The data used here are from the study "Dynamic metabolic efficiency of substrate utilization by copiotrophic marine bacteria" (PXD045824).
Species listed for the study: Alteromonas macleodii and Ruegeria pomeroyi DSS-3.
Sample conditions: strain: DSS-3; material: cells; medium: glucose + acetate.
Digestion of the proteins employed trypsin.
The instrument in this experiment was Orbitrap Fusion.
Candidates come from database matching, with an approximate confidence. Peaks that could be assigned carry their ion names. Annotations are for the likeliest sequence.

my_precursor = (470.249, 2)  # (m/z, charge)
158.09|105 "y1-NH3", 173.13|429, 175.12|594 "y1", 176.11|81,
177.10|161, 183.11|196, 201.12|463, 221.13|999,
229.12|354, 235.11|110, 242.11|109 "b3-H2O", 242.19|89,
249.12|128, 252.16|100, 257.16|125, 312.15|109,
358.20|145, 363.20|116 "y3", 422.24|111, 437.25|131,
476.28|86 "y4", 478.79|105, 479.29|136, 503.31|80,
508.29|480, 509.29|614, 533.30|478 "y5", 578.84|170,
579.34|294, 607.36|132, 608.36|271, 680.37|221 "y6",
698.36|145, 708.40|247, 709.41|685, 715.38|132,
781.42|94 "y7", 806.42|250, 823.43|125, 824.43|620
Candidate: GTTFGITSR
ID confidence: 99%
Molecular formula: C40H66N12O14 | Theoretical neutral mass: 938.4821 Da | Bonds covered: 6 of 8 | Order not fixed by the main ion series: G1-T2, T7-S8